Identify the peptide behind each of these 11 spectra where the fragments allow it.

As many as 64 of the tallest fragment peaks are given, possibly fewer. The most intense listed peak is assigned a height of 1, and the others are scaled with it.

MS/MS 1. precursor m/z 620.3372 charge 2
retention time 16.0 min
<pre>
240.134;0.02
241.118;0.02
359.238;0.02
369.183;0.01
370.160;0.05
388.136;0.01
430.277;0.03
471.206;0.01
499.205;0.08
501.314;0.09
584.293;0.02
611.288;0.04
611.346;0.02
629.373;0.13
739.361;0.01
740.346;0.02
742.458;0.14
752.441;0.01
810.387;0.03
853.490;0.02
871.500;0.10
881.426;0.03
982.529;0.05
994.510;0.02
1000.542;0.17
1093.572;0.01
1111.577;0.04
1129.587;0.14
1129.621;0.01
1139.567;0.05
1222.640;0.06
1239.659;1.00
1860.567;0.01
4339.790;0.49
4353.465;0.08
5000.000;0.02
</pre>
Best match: KE(-18.01)EELQAALAR
Chance of being right: 0.60
Next best: KEE(-18.01)ELQAALAR - 0.15
Measured neutral mass: 1238.660 Da
Annotated peaks, assuming the first: 1000.54 (y9), 742.46 (y7), 629.37 (y6), 871.50 (y8), 501.31 (y5), 982.53 (y9-H2O), 1111.58 (y10), 430.28 (y4), 853.49 (y8-H2O), 240.13 (b2), 359.24 (y3), 994.51 (b9), 739.36 (b6), 1093.57 (y10-H2O)

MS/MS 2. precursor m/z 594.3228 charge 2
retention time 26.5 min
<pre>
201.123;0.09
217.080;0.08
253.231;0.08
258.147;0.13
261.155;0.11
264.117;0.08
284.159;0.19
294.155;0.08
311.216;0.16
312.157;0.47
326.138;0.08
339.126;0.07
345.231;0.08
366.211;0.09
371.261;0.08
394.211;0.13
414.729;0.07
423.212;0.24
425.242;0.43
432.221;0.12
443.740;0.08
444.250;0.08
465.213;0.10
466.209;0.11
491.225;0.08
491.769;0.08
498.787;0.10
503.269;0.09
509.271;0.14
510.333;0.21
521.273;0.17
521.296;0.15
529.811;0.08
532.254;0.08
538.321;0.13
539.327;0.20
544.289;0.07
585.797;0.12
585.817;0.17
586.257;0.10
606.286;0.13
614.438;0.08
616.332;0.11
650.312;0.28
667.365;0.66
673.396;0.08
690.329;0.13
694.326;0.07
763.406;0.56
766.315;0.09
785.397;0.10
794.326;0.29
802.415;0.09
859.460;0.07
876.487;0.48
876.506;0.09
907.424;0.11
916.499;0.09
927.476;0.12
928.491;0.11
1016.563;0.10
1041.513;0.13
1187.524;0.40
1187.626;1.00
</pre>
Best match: T(-18.01)DLLLEPYNK
Chance of being right: 0.50
Next best: TD(-18.01)LLLEPYNK - 0.35
Measured neutral mass: 1186.631 Da
Annotated peaks, assuming the first: 1187.63 (precursor), 667.37 (b6), 763.41 (y6), 876.49 (y7), 312.16 (b3), 425.24 (b4), 650.31 (y5), 284.16 (a3), 521.27 (y4), 1041.51 (b9), 538.32 (b5), 585.80 (precursor-NH3²⁺), 927.48 (b8), 261.16 (y2), 859.46 (y7-NH3), 544.29 (y9-NH3²⁺)

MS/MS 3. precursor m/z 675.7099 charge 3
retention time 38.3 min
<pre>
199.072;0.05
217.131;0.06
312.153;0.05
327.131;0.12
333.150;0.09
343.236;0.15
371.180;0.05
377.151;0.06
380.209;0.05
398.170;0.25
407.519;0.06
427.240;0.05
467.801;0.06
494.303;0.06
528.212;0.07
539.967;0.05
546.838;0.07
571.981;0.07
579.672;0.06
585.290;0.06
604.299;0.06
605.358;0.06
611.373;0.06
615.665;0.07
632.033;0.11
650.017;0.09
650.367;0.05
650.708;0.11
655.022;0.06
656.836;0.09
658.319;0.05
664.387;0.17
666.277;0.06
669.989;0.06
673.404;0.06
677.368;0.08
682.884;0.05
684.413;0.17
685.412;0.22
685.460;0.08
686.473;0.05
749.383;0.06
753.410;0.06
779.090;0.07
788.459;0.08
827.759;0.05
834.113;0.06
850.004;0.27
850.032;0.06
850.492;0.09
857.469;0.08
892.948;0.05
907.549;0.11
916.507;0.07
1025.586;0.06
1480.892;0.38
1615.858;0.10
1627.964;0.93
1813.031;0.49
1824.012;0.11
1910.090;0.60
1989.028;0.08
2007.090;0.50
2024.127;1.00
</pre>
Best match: DPNAFLFDH(+57.02)LLTLKPVK
Chance of being right: 0.60
Next best: DPNAFLFD(+57.02)HLLTLKPVK - 0.15
Measured neutral mass: 2024.108 Da
Annotated peaks, assuming the first: 1627.96 (y13), 1910.09 (y16), 1813.03 (y15), 1480.89 (y12), 850.00 (y14²⁺), 398.17 (b4), 684.41 (y11²⁺), 343.24 (y3), 327.13 (b3), 685.46 (y6), 528.21 (b5-NH3), 658.32 (b6)

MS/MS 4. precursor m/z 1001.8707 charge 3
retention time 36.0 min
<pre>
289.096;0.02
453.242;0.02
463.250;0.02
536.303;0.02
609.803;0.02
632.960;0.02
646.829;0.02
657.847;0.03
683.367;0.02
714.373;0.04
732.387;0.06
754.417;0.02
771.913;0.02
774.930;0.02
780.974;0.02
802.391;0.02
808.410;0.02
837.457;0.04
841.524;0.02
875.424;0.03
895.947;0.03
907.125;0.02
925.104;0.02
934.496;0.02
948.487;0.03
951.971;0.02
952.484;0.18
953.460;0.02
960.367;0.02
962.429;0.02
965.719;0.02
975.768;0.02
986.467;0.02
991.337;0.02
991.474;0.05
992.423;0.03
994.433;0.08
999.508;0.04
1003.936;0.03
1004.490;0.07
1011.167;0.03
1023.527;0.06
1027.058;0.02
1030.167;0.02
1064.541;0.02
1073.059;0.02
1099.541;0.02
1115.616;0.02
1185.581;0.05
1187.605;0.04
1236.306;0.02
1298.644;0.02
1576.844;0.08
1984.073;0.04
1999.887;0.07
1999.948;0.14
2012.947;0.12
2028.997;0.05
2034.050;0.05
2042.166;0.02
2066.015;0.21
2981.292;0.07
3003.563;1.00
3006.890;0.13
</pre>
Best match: (+57.02)-IITFTKNNQFQALLQYADPVSAQHAK
Chance of being right: 0.15
Next best: IITFTK(+57.02)NNQFQALLQYADPVSAQHAK - 0.10
Measured neutral mass: 3002.590 Da
Annotated peaks, assuming the first: 3003.56 (precursor), 952.48 (y9), 1576.84 (b13), 1023.53 (y10), 732.39 (b12²⁺), 837.46 (y8), 999.51 (y18-NH3²⁺), 714.37 (y13²⁺)

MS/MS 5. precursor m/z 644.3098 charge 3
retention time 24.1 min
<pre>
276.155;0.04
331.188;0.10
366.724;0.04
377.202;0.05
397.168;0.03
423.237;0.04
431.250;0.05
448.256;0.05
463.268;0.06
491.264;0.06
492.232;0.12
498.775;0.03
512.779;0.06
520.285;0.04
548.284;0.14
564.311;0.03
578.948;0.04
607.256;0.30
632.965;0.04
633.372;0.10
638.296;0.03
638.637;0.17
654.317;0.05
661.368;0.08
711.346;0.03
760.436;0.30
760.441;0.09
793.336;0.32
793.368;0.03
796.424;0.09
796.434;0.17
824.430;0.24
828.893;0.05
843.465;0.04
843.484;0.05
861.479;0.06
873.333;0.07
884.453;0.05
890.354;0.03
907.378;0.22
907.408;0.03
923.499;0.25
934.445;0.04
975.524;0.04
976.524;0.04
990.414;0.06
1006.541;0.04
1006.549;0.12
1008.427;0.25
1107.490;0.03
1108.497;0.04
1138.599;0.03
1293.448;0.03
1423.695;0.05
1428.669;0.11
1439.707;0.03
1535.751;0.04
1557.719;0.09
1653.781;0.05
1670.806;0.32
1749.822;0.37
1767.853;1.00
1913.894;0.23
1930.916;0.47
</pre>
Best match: YPIEHGIITNWDDTEK
Chance of being right: 0.75
Next best: none
Measured neutral mass: 1929.908 Da
Annotated peaks: 1767.85 (y15), 1930.92 (precursor), 1749.82 (y15-H2O), 1670.81 (y14), 793.34 (y6), 607.26 (y5), 1008.43 (y8), 923.50 (b8), 907.38 (y7), 638.64 (precursor-NH3³⁺), 492.23 (y4), 1428.67 (y12), 1557.72 (y13), 990.41 (y8-H2O), 512.78 (b9²⁺), 377.20 (y3), 654.32 (b11-NH3²⁺), 1653.78 (y14-NH3), 1006.54 (b9-H2O), 276.16 (y2), 1138.60 (b10), 890.35 (y7-NH3), 1439.71 (b12), 397.17 (y6²⁺), 711.35 (b12-H2O²⁺)

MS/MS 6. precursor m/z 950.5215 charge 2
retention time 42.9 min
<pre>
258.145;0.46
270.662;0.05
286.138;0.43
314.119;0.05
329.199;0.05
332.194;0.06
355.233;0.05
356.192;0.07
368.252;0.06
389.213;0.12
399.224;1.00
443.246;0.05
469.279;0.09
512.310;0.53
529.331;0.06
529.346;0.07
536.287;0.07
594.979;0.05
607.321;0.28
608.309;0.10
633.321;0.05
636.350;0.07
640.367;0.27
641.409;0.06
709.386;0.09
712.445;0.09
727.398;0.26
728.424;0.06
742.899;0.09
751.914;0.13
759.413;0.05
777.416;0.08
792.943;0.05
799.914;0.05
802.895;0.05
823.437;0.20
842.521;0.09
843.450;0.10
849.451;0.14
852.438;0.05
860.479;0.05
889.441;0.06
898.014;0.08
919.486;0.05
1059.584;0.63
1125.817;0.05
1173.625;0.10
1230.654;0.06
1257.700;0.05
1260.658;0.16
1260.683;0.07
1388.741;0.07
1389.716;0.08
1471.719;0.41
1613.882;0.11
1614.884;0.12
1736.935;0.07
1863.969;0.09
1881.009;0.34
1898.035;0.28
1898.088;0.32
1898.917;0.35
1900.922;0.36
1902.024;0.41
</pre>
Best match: (+57.02)-DIILQSNPLLEAFGNAK
Chance of being right: 0.75
Next best: none
Measured neutral mass: 1899.028 Da
Annotated peaks: 399.22 (b3), 1059.58 (y10), 512.31 (b4), 258.15 (a2), 286.14 (b2), 607.32 (y6), 640.37 (b5), 727.40 (b6), 823.44 (b7-H2O), 1260.66 (y12), 849.45 (y8), 1614.88 (y15), 389.21 (y4), 1173.63 (y11), 709.39 (b6-H2O), 742.90 (y14-NH3²⁺), 536.29 (y5), 332.19 (y3), 355.23 (int. ILQ)

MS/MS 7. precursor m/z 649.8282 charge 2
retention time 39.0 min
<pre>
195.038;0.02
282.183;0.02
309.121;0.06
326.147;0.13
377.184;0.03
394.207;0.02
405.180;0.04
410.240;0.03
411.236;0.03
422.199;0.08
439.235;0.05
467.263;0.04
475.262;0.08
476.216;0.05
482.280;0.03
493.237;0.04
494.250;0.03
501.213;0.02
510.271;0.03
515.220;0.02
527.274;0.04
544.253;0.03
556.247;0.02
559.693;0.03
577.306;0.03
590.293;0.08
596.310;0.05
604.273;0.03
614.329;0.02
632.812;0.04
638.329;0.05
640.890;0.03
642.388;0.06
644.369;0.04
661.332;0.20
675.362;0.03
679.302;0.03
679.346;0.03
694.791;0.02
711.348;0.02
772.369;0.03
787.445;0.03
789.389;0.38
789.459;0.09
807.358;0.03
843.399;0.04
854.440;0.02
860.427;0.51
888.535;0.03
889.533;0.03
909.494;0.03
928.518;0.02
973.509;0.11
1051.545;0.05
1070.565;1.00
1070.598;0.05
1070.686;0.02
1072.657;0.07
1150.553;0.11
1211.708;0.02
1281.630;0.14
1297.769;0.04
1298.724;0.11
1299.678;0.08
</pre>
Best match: NNPLAQADWAAK
Chance of being right: 0.99
Next best: none
Molecular formula: C57H87N17O18; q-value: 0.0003; Measured neutral mass: 1297.642 Da
Annotated peaks: 1070.57 (y10), 860.43 (y8), 789.39 (y7), 661.33 (y6), 326.15 (b3), 973.51 (y9), 422.20 (b4-NH3), 475.26 (y4), 590.29 (y5), 309.12 (b3-NH3), 439.24 (b4), 638.33 (b6), 493.24 (b5-NH3), 843.40 (y8-NH3), 527.27 (y10-NH3²⁺), 807.36 (b8-NH3), 772.37 (y7-NH3), 411.24 (a4), 410.24 (int. PLAQ), 510.27 (b5), 501.21 (int. QADW), 282.18 (int. PLA)

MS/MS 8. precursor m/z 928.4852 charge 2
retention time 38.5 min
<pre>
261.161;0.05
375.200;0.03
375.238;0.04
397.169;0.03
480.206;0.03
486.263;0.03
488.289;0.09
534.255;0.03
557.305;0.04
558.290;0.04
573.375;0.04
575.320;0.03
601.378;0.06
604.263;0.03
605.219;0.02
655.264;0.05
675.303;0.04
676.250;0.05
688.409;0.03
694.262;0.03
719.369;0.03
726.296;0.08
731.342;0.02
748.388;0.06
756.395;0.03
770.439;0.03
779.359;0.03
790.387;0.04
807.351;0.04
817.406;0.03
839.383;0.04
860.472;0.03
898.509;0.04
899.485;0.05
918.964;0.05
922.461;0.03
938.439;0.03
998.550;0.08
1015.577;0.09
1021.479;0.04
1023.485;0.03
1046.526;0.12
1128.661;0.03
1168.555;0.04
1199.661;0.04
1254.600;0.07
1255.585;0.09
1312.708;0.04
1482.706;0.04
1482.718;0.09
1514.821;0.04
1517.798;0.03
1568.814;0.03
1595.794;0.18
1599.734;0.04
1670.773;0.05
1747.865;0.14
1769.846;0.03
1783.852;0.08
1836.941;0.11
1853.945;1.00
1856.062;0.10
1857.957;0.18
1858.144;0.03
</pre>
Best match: LFIGGLSFE(+57.02)TTEESLR
Chance of being right: 0.35
Next best: none
Measured neutral mass: 1854.956 Da
Annotated peaks: 1595.79 (y14), 488.29 (b5), 1255.59 (y10), 601.38 (b6), 261.16 (b2), 573.38 (a6), 1482.71 (y13), 375.24 (y3), 1021.48 (y8), 1168.56 (y9), 688.41 (b7), 817.41 (y7-H2O), 486.26 (y4-H2O)

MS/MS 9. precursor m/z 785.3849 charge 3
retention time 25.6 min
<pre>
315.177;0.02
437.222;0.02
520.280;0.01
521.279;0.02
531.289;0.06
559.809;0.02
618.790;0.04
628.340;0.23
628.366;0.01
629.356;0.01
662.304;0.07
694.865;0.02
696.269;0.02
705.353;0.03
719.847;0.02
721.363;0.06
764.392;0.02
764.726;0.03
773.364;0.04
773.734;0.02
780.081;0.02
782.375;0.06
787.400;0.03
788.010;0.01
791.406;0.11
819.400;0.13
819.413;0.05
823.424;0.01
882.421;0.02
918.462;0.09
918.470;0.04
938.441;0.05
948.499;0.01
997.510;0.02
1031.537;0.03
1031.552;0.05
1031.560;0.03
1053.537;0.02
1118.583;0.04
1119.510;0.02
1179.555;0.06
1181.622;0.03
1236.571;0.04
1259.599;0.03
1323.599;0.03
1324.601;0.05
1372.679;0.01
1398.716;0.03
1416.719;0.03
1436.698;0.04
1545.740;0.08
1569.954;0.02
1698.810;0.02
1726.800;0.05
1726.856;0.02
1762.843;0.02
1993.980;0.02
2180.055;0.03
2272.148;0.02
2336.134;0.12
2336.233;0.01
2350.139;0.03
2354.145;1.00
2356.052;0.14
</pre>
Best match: KDLYANNVLSGGT(-18.01)TM(+15.99)YPGIADR
Chance of being right: 0.45
Next best: KDLYANNVLSGGTT(-18.01)M(+15.99)YPGIADR - 0.45
Measured neutral mass: 2353.133 Da
Annotated peaks, assuming the first: 2354.15 (precursor), 628.34 (y6), 819.40 (b7), 791.41 (y7), 1545.74 (b15-H2O), 662.30 (y13²⁺), 1179.56 (y11), 531.29 (y5), 782.38 (b15²⁺), 1324.60 (y13+i), 938.44 (y8), 1031.55 (b9), 1726.80 (b16), 1118.58 (b10), 918.47 (b8), 1436.70 (y14), 1236.57 (y12), 773.36 (b15-H2O²⁺), 618.79 (y12²⁺), 1323.60 (y13), 1259.60 (y13-CH4SO), 1416.72 (b14), 2180.06 (b21), 1398.72 (b14-H2O), 705.35 (b6), 1698.81 (a16), 882.42 (y17²⁺), 1993.98 (b19), 520.28 (b4), 1372.68 (y14-CH4SO)

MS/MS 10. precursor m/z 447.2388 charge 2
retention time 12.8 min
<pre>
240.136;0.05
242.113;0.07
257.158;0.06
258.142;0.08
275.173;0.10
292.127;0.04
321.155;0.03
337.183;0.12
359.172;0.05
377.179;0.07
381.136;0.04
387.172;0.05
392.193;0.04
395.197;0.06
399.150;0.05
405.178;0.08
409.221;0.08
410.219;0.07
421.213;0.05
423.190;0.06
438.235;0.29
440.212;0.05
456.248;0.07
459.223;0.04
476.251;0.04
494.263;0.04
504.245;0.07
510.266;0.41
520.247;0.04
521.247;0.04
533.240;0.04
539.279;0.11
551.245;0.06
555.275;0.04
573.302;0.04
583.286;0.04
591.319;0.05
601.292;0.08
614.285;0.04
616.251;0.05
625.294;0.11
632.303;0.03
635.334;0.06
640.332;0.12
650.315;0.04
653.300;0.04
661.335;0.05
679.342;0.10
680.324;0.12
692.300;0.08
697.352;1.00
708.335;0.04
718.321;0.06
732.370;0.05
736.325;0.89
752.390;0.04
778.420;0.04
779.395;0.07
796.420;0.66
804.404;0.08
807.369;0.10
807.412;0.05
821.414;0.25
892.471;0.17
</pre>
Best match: PVGTTYQK
Chance of being right: 0.99
Next best: none
Molecular formula: C40H64N10O13; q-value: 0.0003; Measured neutral mass: 892.463 Da
Annotated peaks: 697.35 (y6), 796.42 (y7), 438.24 (y3), 640.33 (y5), 680.32 (y6-NH3), 337.18 (b4-H2O), 539.28 (y4), 679.34 (y6-H2O), 275.17 (y2), 258.14 (y2-NH3), 601.29 (b6-H2O), 779.40 (y7-NH3), 456.25 (b5), 423.19 (int. GTTY), 421.21 (y3-NH3), 292.13 (int. YQ)

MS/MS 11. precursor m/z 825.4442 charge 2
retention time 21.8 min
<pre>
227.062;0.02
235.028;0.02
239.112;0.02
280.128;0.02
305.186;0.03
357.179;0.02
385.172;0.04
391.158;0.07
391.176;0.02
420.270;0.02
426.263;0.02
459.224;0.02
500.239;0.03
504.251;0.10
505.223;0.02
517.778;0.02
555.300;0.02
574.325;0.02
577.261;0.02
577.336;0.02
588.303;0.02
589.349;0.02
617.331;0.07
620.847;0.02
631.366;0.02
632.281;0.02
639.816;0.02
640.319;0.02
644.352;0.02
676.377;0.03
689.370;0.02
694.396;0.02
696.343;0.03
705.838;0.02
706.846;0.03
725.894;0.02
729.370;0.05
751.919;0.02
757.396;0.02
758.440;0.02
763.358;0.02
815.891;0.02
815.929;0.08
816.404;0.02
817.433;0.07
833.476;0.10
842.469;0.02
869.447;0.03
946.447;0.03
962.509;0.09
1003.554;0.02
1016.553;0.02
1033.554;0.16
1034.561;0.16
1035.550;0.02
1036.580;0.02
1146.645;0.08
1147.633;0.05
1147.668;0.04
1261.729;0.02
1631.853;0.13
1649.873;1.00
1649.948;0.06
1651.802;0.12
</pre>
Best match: FDQLLAEEK(+57.02)TISAK
Chance of being right: 0.60
Next best: FDQLLAEE(+57.02)KTISAK - 0.05
Measured neutral mass: 1648.874 Da
Annotated peaks, assuming the first: 1649.87 (precursor), 1034.56 (y9+i), 1033.55 (y9), 833.48 (y7), 504.25 (b4), 962.51 (y8), 1146.65 (y10), 391.16 (b3), 617.33 (b5), 305.19 (y3), 946.45 (b8), 694.40 (y12²⁺), 751.92 (y13²⁺), 357.18 (int. DQL)

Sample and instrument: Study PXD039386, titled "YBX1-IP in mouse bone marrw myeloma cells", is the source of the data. The sample derives from Mus musculus. Proteins interacting with YBX1 were immunoprecipitated from total lysate of mouse bone marrow myeloma cells using a YBX1 antibody and identified by mass spectrometry. Recorded for this sample: material: bone marrow myeloma cells; treatment: immunoprecipitation with anti-YBX1 antibody; extract: YBX1 immunoprecipitate, in-gel trypsin digest. For digestion, trypsin was used. Acquired on Q Exactive HF with CID.